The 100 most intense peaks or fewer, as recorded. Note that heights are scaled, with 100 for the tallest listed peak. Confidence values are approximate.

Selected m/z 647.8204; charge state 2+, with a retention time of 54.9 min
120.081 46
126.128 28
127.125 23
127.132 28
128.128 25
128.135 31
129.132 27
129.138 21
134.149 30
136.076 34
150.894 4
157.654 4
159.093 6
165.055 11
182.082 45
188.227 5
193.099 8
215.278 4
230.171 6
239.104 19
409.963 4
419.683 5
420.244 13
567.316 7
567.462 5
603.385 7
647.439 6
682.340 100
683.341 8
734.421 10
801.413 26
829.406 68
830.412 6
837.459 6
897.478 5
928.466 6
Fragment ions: 120.081 (immonium F), 126.128 (reporter ion), 127.125 (reporter ion), 127.132 (reporter ion), 128.128 (reporter ion), 128.135 (reporter ion), 129.132 (reporter ion), 129.138 (reporter ion), 134.149 (reporter ion), 136.076 (immonium Y), 182.082 (y1), 239.104 (y2), 420.244 (b1), 567.316 (b2), 682.340 (b3), 683.341 (b3 isotope), 801.413 (a4), 829.406 (b4), 830.412 (b4 isotope)
Matches: {"[+304.2071]-DFDFVAGGY": 0.99}
PTMs: a TMTpro tag on the N-terminus | Precursor error: +4.7 ppm | Protein: Serine/threonine-protein kinase N1 (Pkn1, P70268) | Observed mass: 1293.626 Da | Residues whose order the peaks leave open: V5-G7

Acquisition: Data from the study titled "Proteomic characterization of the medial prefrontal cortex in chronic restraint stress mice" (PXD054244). Derived from Mus musculus. Sample conditions: material: medial prefrontal cortex. Proteins were digested with trypsin. The peptides were measured on Orbitrap Fusion Lumos.